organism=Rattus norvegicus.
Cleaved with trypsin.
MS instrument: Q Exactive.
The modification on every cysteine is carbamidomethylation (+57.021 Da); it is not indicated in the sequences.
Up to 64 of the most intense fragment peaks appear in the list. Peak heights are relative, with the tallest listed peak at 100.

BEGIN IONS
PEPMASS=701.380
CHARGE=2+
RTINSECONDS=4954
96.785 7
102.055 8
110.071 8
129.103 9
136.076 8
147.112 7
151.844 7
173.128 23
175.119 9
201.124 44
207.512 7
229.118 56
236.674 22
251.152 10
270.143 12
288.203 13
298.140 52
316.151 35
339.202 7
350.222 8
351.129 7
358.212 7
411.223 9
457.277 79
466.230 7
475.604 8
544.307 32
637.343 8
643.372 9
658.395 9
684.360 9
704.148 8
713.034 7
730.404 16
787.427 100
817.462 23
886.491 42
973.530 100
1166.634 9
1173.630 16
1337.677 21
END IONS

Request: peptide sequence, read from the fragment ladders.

The precursor sits at m/z 701.380 with charge 2+, so the neutral mass is 1400.745 Da.

Stepping through the y ions from the C-terminus, beginning from water plus a proton (19.018):
y1 147.112: +128.094 = K
y(n) 457.277: +310.165 = a stretch of undetermined residues
y(n) 544.307: +87.030 = S
y(n) 643.372: +99.065 = V
y(n) 730.404: +87.032 = S
y(n) 787.427: +57.023 = G
y(n) 886.491: +99.064 = V
y(n) 973.530: +87.039 = S
y(n) 1173.630: +200.100 = tentatively L/I + S, or T + V, order unknown
MH+ - last y ion: 228.12 = tentatively D + L/I, or E + V, order unknown

b ions: N-terminus first, starting mass one proton (1.007):
b2 229.118: +228.111 = tentatively D + L/I, or E + V, or M + P, order unknown
b3 316.151: +87.033 = S

Across the two ladders, b 316.151 to the complement of y 973.530: 113.08 = L/I

The steps fix [228.111 Da]SLSVGSVS[310.165 Da]K, where a mass stands for residues that they leave open. Mass does not tell L from I, so L stands for either.

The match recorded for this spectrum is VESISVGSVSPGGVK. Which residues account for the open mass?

The gap of 228.111 is VE, calculated 228.111.
The gap of 310.165 is PGGV, calculated 310.164.
Its calculated mass is 1400.751 Da, and the precursor gives 1400.745.

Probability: 99%
Fragment ions: 102.055 is immonium E; 129.103 is y1-H2O; 147.112 is y1; 201.124 is a2; 229.118 is b2; 298.140 is b3-H2O; 316.151 is b3; 411.223 is b4-H2O; 457.277 is y5; 544.307 is y6; 643.372 is y7; 730.404 is y8; 787.427 is y9; 886.491 is y10; 973.530 is y11; 1173.630 is y13